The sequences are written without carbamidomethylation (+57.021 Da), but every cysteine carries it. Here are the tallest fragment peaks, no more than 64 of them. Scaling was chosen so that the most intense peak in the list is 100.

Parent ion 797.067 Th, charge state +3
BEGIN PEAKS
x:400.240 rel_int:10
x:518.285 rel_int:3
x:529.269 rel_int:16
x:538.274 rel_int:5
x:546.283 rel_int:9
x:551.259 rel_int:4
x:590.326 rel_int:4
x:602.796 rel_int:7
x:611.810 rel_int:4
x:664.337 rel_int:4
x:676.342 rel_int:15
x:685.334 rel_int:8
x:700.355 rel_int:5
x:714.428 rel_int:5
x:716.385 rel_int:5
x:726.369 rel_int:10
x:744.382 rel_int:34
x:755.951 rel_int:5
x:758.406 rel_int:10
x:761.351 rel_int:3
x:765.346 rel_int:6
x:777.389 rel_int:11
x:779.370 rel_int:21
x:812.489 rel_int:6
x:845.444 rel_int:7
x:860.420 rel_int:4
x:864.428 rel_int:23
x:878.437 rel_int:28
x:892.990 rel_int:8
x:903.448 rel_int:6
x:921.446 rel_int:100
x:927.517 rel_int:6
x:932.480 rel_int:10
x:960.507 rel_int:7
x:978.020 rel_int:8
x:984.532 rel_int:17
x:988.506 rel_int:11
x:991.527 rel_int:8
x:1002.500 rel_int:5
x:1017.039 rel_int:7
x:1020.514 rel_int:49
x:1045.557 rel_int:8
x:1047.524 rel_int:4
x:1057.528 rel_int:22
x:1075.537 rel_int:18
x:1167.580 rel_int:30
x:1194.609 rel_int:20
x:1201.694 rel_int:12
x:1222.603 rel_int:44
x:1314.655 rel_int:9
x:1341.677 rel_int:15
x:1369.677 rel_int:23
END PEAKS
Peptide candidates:
#1 RNQFPTPFSFFVGSTFEGAPR (very strong)
Mods: none; Chemical formula: C112H157N29O30; Calculated mass: 2388.1651 Da; Cleavages seen: 11 of 20; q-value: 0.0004; Precursor neutral mass: 2388.179 Da
Fragment ions: 518.285 is a4 | 529.269 is y5 | 538.274 is b9++ | 546.283 is b4 | 602.796 is b10-H2O++ | 611.810 is b10++ | 676.342 is y6 | 685.334 is b11++ | 716.385 is a6 | 726.369 is b6-H2O | 744.382 is b6 | 777.389 is y7 | 864.428 is y8 | 903.448 is y9-H2O | 921.446 is y9 | 960.507 is a8 | 988.506 is b8 | 1002.500 is y10-H2O | 1020.514 is y10 | 1057.528 is b9-H2O | 1075.537 is b9 | 1167.580 is y11 | 1194.609 is a10 | 1222.603 is b10 | 1314.655 is y12 | 1341.677 is a11 | 1369.677 is b11

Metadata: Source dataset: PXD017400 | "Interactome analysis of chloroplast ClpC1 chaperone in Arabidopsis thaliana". The sample analysed here came from Arabidopsis thaliana. Strep-Tactin XT affinity purification, SDS-PAGE, 6 gel slices per lane, in-gel trypsin digestion, nanoLC C18 100 min gradient, Q Exactive data-dependent MS/MS. Experimental condition: material: rosette leaf, StrepTactin affinity eluate. Proteins were proteolysed with trypsin. Instrument = Q Exactive.